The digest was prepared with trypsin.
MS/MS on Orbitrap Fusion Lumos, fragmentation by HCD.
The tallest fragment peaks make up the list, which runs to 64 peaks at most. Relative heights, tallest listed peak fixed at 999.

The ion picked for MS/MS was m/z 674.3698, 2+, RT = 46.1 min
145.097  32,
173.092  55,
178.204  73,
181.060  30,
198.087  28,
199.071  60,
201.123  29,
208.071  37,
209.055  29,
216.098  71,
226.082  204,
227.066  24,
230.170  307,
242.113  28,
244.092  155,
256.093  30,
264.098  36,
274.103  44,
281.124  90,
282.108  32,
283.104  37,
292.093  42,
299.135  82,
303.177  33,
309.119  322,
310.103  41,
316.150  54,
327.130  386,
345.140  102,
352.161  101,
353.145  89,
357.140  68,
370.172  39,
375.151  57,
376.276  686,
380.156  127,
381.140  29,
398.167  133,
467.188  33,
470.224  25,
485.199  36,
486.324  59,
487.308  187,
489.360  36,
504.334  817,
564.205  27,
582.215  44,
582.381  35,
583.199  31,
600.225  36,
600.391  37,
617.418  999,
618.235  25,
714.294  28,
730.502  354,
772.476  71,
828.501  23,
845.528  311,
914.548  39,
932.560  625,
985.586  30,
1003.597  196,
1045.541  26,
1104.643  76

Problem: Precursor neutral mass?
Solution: 1346.725 Da, where the mass equals 2 times (m/z − 1.00728).

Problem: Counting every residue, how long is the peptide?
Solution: Residues: 10.

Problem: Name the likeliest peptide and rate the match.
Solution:
* ENTASDILQK[TMT6plex] - almost certain, 99%

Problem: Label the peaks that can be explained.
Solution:
ion	m/z
y(1)	376.276
y(2)	504.334
y(3)	617.418
y(4)	730.502
y(5)	845.528
y(6)	932.560
y(7)	1003.597
y(8)	1104.643
b(2)	244.092
b(3)	345.140
b(6)	618.235
y(2)-H2O	486.324
y(2)-NH3	487.308
y(3)-NH3	600.391
y(5)-NH3	828.501
y(6)-H2O	914.548
y(7)-H2O	985.586
b(2)-H2O	226.082
b(2)-NH3	227.066
b(3)-H2O	327.130
b(4)-H2O	398.167
b(5)-H2O	485.199
b(6)-H2O	600.225
b(7)-NH3	714.294
a(2)	216.098
int(TA-CO)	145.097
int(TA)	173.092
int(ASD-H2O)	256.093
int(ASD)	274.103
int(SDI)	316.150
int(TASD)	375.151
intact tag	230.170

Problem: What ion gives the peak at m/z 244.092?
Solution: Ion: b(2). m/z: 244.092. Corresponds to the first 2 residues (EN), charge 1+.

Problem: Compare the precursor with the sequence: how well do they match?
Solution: Error in ppm: +0.4 (calculated m/z 674.3695).